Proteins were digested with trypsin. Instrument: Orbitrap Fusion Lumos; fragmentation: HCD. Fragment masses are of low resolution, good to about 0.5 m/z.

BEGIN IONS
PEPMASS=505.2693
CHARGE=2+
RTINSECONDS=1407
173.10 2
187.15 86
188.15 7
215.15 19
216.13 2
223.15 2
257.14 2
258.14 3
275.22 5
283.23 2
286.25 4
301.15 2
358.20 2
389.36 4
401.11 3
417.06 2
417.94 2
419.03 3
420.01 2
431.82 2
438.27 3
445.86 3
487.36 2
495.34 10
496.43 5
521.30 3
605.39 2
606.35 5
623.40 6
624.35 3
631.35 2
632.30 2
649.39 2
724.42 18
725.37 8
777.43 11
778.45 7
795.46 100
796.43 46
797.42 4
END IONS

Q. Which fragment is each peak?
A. {"275.22": "y2", "438.27": "y3", "495.34": "y4", "623.40": "y5", "724.42": "y6", "795.46": "y7", "215.15": "b2", "286.25": "b3", "605.39": "y5-H2O", "606.35": "y5-NH3", "777.43": "y7-H2O", "187.15": "a2", "624.35": "y5 isotope", "725.37": "y6 isotope", "796.43": "y7 isotope"}

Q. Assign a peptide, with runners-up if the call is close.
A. {"TIATQGYQK": 0.99}

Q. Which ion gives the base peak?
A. The ion y7 accounts for m/z 795.46: the last 7 residues (ATQGYQK), charge 1+.

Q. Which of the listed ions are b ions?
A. b2 and b3.

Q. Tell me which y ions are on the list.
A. y2, y3, y4, y5, y6 and y7.